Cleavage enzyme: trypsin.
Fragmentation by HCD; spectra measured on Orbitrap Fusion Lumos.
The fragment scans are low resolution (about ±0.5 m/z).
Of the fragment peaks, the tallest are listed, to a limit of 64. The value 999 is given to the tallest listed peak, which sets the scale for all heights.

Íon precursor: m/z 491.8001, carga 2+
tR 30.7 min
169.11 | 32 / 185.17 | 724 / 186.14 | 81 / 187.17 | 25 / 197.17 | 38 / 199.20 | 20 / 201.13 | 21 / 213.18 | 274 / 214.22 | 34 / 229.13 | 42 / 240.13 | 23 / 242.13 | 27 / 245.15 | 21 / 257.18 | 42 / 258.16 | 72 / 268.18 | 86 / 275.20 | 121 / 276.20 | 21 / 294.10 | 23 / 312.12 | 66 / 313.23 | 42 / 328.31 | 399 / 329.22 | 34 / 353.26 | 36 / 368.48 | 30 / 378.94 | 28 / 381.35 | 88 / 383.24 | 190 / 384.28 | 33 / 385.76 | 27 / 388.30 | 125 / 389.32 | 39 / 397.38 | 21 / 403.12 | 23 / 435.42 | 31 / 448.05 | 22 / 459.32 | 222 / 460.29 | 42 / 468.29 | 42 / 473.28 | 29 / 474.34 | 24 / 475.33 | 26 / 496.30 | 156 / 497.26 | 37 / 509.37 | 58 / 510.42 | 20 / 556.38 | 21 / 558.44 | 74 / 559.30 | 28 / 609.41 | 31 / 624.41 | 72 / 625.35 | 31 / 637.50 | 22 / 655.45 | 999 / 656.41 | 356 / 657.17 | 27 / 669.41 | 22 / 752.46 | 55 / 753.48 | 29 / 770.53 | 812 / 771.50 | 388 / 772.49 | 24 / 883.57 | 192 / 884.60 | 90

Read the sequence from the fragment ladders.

A precursor at m/z 491.8001 with charge 2+ means a neutral mass of 981.586 Da.

From the C-terminus, the y series, with water plus one proton (19.018) as its origin:
y2 275.20: +256.18 = tentatively K/Q + K/Q
y3 388.30: +113.10 = L/I
y4 459.32: +71.02 = A
y5 558.44: +99.12 = V
y6 655.45: +97.01 = P
y7 770.53: +115.08 = D
y8 883.57: +113.04 = L/I
Remainder from the last y ion to MH+: 99.02 = V

These steps get as far as VLDPVAL<256.18>, leaving the gaps open. I and L are not distinguished.

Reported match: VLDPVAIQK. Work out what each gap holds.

Gap 256.18 -> QK (256.154)
Whole peptide: calculated 981.586 Da, measured 981.586.

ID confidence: firm
Peak assignments:
185.17 a2+
213.18 b2+
257.18 y2-H2O+
258.16 y2-NH3+
275.20 y2+
328.31 b3+ or y6++
388.30 y3+
389.32 y3+ iso1
459.32 y4+
460.29 y4+ iso1
496.30 a5+
558.44 y5+
559.30 y5+ iso1
655.45 y6+
656.41 y6+ iso1
752.46 y7-H2O+
770.53 y7+
771.50 y7+ iso1
883.57 y8+
884.60 y8+ iso1